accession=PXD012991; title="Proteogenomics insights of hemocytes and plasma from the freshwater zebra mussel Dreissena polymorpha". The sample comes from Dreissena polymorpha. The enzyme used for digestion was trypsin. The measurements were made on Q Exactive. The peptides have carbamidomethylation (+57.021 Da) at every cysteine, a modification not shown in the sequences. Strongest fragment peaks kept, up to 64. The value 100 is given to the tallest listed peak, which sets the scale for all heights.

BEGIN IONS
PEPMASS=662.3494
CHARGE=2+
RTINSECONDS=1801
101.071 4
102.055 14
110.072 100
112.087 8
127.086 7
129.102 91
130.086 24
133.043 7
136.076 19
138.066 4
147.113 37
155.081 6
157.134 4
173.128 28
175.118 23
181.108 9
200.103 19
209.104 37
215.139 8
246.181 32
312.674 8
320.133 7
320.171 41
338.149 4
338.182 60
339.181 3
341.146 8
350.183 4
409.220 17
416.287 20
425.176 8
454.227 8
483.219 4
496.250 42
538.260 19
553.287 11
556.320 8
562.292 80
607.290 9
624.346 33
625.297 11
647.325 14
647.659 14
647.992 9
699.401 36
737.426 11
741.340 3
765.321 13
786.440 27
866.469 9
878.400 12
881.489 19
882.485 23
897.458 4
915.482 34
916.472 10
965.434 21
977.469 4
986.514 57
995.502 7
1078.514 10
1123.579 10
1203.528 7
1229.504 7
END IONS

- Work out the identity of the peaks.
  y(1) (147.113); y(2) (246.181); y(4) (416.287); y(7) (699.401); y(8) (786.440); y(9) (915.482); y(10) (986.514); y(11) (1123.579); y(11)^2+ (562.292); b(3) (338.182); b(4) (409.220); b(5) (538.260); b(6) (625.297); b(10) (965.434); b(10)^2+ (483.219); b(11) (1078.514); y(1)-H2O (129.102); y(1)-NH3 (130.086); y(9)-H2O (897.458); y(11)-H2O^2+ (553.287); b(3)-H2O (320.171); b(6)-H2O (607.290); a(2) (173.128); internal PG-CO (127.086); internal PG (155.081); internal HA-CO (181.108); internal HA (209.104); internal HAE-H2O (320.133); internal HAE (338.149); internal PGEG (341.146); internal HAES (425.176); internal PGEGI (454.227); imm(E) (102.055); imm(H) (110.072)

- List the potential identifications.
  1) SIHAESPGEGIVK: 99%